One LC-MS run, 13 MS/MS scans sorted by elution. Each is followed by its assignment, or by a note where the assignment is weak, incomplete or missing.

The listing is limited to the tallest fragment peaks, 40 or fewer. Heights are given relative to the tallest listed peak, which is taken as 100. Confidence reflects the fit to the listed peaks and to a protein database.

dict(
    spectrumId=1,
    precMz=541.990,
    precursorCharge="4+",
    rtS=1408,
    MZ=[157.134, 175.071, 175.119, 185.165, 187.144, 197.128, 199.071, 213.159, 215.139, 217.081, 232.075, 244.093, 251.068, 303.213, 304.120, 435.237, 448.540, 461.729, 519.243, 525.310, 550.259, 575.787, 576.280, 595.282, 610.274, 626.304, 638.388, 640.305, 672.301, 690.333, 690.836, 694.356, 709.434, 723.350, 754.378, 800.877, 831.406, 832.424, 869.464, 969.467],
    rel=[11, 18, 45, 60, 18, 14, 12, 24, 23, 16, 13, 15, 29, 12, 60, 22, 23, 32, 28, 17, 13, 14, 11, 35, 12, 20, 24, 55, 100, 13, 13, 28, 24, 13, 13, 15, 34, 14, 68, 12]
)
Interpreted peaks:
175.071	b2
175.119	y1
244.093	b3-H2O
448.540	y11+++
550.259	y9++
595.282	y5
640.305	y11-CH4SO++
672.301	y11++
694.356	y6
800.877	y14++
831.406	y7
Top candidate: SSSSSESGIPM(ox)MHHVSAFDR (fair, 80%); SSSSSESGIPMM(ox)HHVSAFDR (speculative, 5%)
These differ only in where the modification sits.

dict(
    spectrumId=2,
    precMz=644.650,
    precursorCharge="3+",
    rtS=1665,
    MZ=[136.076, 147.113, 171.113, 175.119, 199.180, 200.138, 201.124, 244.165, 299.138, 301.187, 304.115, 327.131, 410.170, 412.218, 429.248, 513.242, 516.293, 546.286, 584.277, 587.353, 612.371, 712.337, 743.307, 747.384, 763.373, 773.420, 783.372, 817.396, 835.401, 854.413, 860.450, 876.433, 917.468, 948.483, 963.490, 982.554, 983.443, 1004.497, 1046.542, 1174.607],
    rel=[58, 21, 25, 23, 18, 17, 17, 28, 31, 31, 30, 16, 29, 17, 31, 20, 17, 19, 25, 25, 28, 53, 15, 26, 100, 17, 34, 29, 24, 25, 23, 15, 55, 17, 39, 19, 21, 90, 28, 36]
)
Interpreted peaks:
136.076	immonium Y
147.113	y1
513.242	y5
584.277	y6
712.337	y8
783.372	y9
817.396	b8-H2O
835.401	b8
854.413	y10
948.483	b9
983.443	y11
Top candidate: IPATGMYTIEAAGAAGGHDK isolated at M+1 (good, 90%)
Molecular formula: C83H131N23O28S
Stretches of unproven order: I1-T8, G13-A14, G16-D19

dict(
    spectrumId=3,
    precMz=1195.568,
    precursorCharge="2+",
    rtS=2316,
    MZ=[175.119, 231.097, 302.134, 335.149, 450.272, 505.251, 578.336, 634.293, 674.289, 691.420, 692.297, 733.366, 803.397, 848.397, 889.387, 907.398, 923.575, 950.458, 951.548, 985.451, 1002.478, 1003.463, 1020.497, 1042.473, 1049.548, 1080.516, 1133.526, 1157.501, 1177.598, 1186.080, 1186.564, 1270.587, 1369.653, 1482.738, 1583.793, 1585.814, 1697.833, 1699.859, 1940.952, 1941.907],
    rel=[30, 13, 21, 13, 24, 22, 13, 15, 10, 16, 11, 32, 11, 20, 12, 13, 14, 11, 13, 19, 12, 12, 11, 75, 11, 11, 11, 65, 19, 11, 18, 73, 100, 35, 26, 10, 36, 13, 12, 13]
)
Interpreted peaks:
175.119	y1
231.097	b2
302.134	b3
335.149	y2
505.251	y4
634.293	y5
674.289	b6-H2O
692.297	b6
733.366	y6
848.397	y7
889.387	b8-H2O
907.398	b8
985.451	y8
1002.478	b9-H2O
1003.463	b9-NH3
1020.497	b9
1042.473	y9
1157.501	y10
1186.080	precursor-H2O++
1186.564	precursor-NH3++
1270.587	y11
1369.653	y12
1482.738	y13
1583.793	y14
1697.833	y15
1940.952	y17
Top candidate: TEAFGWNTIVIDGHDVEAVC(cam)R isolated at M+1 (firm, 99%)
Molecular formula: C104H157N29O34S
Stretches of unproven order: T1-E2, G5-W6, A18-V19

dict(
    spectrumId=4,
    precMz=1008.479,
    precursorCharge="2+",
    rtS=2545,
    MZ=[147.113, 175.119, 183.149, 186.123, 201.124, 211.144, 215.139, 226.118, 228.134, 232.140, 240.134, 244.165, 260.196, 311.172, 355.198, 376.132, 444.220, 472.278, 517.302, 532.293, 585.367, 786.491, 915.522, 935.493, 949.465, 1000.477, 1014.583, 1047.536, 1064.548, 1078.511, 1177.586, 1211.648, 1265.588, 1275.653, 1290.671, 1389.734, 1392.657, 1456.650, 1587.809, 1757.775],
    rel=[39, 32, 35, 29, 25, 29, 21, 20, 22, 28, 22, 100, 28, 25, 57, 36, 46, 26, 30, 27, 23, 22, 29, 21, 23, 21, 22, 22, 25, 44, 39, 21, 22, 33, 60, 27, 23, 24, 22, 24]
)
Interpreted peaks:
147.113	y1
244.165	y2
355.198	y3-H2O
472.278	y4
585.367	y5
1047.536	y9
1211.648	y11-CH4SO
1275.653	y11
Top candidate: SMEFMIDLM(ox)SDIIVEPK isolated at M+2 (fair, 70%)

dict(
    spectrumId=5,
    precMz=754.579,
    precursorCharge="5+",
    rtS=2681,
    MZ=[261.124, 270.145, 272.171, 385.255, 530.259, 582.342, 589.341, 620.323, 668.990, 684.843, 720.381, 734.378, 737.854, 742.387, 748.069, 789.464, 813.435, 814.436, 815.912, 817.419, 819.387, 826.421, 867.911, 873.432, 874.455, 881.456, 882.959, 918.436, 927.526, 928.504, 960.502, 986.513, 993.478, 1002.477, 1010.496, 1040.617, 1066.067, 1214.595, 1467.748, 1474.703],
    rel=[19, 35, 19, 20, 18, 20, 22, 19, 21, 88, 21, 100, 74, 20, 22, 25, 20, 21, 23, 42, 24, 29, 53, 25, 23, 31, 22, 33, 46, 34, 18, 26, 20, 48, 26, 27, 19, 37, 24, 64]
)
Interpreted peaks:
261.124	int. PY
270.145	int. PAT
530.259	int. PATPY
620.323	b11++
684.843	b12++
734.378	y6
737.854	y12++
813.435	b7
814.436	b7 iso1
817.419	b15-H2O++
819.387	y13++
826.421	b15++
867.911	y14++
874.455	b16-NH3++
881.456	y7
882.959	b16++
918.436	y15++
960.502	b8
993.478	y8-NH3
1002.477	y17++
1010.496	y8
1066.067	b20++
1214.595	y10
1467.748	b13
1474.703	y12
Top candidate: KDDEILVFHAAEVPSLPATPYPYGFEFTDGWKK isolated at M+1 (good, 90%)
Molecular formula: C179H255N39O51
Stretches of unproven order: K1-V7, H9-A11, P14-S15, P17-A18, P22-Y23, G24-F25, T28-K33

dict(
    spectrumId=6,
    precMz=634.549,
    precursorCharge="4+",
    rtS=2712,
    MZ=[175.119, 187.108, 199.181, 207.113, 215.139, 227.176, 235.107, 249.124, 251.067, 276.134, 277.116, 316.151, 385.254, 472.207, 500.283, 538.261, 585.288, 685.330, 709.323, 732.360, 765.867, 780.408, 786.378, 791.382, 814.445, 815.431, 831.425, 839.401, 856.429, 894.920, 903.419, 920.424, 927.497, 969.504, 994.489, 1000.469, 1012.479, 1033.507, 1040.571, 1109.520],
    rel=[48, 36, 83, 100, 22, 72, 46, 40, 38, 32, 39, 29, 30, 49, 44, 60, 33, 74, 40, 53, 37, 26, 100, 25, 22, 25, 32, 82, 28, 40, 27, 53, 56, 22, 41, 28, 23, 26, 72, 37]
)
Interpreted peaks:
175.119	y1
207.113	a2
235.107	b2
472.207	y3
585.288	y4
709.323	y11++
732.360	y5
765.867	y12++
831.425	y6
839.401	y13++
894.920	y14-NH3++
903.419	y14++
994.489	y7
1012.479	y16++
1109.520	y8
Top candidate: FSFEAFQFLGNHDYVFIHC(cam)R isolated at M+1 (firm, 99%)
Molecular formula: C120H160N30O30S
Stretches of unproven order: F1-S2, F3-E4, A5-F6, G10-H12, H18-C19

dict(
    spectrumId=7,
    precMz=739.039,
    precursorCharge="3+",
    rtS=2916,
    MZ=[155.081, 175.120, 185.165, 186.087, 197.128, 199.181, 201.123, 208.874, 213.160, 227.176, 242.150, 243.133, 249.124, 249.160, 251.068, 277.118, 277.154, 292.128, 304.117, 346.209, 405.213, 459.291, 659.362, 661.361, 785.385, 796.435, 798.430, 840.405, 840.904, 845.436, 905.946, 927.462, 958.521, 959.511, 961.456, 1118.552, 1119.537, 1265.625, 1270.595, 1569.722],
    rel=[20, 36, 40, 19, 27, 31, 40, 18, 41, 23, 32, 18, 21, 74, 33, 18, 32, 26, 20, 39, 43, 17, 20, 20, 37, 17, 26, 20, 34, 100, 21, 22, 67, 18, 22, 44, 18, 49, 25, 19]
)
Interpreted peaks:
249.160	a2
277.154	b2
346.209	y3
405.213	b3
459.291	y4
661.361	y5
785.385	y13++
798.430	y6
840.405	y14-H2O++
840.904	y14-NH3++
905.946	y15++
927.462	y7
961.456	y16-NH3++
1270.595	y10
Top candidate: LYQLQGEIDDLEHW(ox)IAQK (fair, 75%)

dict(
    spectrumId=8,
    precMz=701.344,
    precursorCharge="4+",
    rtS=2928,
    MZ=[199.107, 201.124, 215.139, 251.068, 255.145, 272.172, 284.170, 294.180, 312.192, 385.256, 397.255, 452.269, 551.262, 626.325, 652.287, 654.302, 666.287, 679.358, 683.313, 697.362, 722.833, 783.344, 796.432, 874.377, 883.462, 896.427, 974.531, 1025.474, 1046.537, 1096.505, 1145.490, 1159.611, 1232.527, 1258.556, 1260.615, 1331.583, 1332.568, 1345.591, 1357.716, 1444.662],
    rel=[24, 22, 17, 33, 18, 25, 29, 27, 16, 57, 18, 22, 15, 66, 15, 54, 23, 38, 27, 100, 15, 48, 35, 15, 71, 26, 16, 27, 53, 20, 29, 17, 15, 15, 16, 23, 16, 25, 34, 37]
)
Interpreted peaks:
199.107	int. PT
201.124	int. VT
215.139	int. TL
284.170	y2
294.180	int. LPT-H2O
312.192	int. LPT
397.255	y3
626.325	y6
666.287	b11++
679.358	y13++
697.362	y7
722.833	b12++
796.432	y8
883.462	y9
1145.490	b10
1159.611	y11
1331.583	b11
1357.716	y13
1444.662	b12
Top candidate: VSMDLM(ox)HVTDWLPTLYSVAGGDIHK isolated at M+1 (tentative, 45%); VSM(ox)DLMHVTDWLPTLYSVAGGDIHK isolated at M+1 (tentative, 40%)
These differ only in where the modification sits.

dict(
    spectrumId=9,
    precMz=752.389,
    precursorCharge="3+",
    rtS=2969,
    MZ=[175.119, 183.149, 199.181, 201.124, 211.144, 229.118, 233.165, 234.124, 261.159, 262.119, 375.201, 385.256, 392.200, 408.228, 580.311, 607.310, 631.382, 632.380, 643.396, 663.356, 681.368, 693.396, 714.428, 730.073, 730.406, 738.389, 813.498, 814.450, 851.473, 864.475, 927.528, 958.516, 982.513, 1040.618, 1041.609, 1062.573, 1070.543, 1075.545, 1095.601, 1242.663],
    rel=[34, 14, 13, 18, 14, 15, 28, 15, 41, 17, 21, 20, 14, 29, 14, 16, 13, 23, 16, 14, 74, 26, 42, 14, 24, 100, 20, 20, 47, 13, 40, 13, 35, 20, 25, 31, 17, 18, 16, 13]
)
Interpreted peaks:
175.119	y1
199.181	a2
580.311	y4
693.396	y5
1070.543	b10-H2O
Top candidate: LINVVGFSEEDADGILEIYR isolated at M+3 (tentative, 60%)

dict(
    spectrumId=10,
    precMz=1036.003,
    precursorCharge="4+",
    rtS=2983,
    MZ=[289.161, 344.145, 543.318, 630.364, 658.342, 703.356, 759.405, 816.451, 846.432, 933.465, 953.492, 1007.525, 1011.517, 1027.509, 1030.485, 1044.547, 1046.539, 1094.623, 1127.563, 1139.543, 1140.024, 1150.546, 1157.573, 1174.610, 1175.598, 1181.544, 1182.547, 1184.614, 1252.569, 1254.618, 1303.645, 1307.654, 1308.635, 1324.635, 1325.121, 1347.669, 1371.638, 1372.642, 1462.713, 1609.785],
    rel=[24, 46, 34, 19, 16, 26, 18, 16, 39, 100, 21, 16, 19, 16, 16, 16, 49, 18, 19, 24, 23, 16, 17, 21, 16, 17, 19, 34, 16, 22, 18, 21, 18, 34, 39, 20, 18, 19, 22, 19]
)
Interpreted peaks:
289.161	y2
703.356	y5
816.451	y6
953.492	y7
1127.563	y28+++
1150.546	y9-NH3
1254.618	y10
1371.638	b11
1372.642	b11 iso1
Top candidate: WIQDESDLQQQSLKEQLDNLETGWSDVHILWDNR isolated at M+2 (tentative, 45%); WIQDESDLQQQSLKEQLDN(deam)LETGWSDVHILWDNR isolated at M+1 (speculative, 5%)
The extra dalton could be deamidation or an isotope peak.

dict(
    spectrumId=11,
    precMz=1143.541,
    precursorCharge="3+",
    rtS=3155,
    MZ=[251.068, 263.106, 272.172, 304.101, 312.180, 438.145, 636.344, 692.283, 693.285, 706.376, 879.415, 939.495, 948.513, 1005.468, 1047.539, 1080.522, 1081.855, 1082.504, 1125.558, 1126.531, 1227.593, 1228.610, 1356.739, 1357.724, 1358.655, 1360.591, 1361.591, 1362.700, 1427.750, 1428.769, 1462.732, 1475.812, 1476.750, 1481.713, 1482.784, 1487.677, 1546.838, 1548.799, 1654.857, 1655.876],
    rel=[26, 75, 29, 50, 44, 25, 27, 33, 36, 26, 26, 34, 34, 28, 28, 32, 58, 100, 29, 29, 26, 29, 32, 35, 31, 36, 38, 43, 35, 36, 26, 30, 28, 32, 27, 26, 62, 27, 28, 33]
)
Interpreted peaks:
636.344	y5
1080.522	y9
1227.593	y10
1487.677	y12
Top candidate: LAPPLEGEEEKEEVDFKEMFSELDSFVQR isolated at M+1 (tentative, 60%)

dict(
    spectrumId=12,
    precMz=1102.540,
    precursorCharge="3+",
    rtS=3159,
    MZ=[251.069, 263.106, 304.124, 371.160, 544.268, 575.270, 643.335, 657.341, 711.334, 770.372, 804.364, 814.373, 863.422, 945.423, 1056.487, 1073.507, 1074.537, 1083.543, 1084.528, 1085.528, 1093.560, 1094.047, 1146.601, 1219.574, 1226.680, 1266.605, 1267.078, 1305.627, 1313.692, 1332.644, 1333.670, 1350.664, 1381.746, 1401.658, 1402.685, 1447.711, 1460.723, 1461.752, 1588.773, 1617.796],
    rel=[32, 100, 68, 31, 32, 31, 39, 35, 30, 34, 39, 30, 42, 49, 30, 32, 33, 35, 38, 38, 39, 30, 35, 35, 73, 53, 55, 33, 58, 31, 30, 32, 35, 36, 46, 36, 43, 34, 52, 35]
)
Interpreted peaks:
544.268	b5
643.335	b6
711.334	y6
945.423	y8
1056.487	y9-NH3
1073.507	y9
1401.658	y12
Top candidate: TEVVDVIPPEVFEDM(ox)SVSQLQSFSADQYK isolated at M+2 (tentative, 55%)

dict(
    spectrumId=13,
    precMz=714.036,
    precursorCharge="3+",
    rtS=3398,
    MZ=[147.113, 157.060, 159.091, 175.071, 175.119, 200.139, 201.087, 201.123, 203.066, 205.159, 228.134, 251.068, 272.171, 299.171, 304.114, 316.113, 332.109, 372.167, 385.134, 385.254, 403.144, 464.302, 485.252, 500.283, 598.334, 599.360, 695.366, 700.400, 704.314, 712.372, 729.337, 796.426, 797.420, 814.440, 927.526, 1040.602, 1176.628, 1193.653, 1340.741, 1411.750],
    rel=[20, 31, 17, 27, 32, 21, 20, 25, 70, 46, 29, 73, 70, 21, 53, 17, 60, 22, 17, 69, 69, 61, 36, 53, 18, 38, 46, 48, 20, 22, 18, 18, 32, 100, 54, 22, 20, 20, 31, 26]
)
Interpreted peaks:
175.071	a2
175.119	y1
200.139	int. NL-CO
201.087	int. EA
201.123	int. TV
203.066	b2
228.134	int. NL
272.171	y2
299.171	int. NLA
304.114	a3
316.113	int. DEA
332.109	b3
372.167	int. AFH(ox)
385.134	b4-H2O
385.254	y3
403.144	b4
485.252	int. LAFH(ox)
500.283	y4
599.360	y5
700.400	y6
729.337	b7
796.426	y7-H2O
797.420	y7-NH3
814.440	y7
927.526	y8
1040.602	y9
1176.628	y10-NH3
1193.653	y10
1340.741	y11
1411.750	y12
Top candidate: SDEAVNLAFH(ox)ILNTVDIPR (good, 90%)
Molecular formula: C94H150N26O31
Stretches of unproven order: S1-D2, V5-L7

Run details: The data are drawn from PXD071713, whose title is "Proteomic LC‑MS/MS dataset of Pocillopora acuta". Sample species: Pocillopora acuta. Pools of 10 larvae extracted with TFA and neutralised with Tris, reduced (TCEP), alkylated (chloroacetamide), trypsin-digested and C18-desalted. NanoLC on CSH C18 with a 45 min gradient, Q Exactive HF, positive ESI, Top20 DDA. Recorded for this sample: material: whole larvae (pool of 10); time: stage 4 settler. Protease: trypsin. Acquired on Q Exactive HF with HCD.